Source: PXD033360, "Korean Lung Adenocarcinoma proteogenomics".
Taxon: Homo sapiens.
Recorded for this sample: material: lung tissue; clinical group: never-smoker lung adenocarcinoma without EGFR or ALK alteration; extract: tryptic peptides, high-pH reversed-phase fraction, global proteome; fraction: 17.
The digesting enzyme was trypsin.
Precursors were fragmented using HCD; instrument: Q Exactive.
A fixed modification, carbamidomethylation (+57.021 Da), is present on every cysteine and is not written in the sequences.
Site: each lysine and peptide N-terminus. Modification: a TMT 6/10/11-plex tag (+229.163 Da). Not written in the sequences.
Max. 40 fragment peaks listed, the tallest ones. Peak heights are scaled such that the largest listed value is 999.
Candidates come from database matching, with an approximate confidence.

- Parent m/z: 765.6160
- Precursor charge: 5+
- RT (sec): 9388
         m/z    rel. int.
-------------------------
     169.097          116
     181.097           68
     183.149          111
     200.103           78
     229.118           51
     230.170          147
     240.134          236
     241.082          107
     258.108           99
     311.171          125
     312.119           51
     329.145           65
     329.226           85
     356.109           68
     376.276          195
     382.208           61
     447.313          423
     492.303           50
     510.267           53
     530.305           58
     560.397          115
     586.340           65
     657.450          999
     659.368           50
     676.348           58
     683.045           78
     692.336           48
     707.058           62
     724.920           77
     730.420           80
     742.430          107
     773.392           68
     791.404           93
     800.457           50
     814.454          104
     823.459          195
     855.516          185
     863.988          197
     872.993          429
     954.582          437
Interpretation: IQDVGLVPM[Oxidation]GGVM[Oxidation]SGAVPAAAAQEAVEEDIPIAK 60% or anything else 40%
Peak identities: 376.276 y1, 447.313 y2, 560.397 y3, 657.450 y4, 329.226 y4(2+), 586.340 b3, 742.430 b5, 855.516 b6, 954.582 b7, 169.097 internal-PA, 200.103 internal-AQ, 229.118 internal-VE, 240.134 internal-PAA, 258.108 internal-QE, 311.171 internal-PAAA, 329.145 internal-AQE, 382.208 internal-PAAAA, 510.267 internal-PAAAAQ, 230.170 whole tag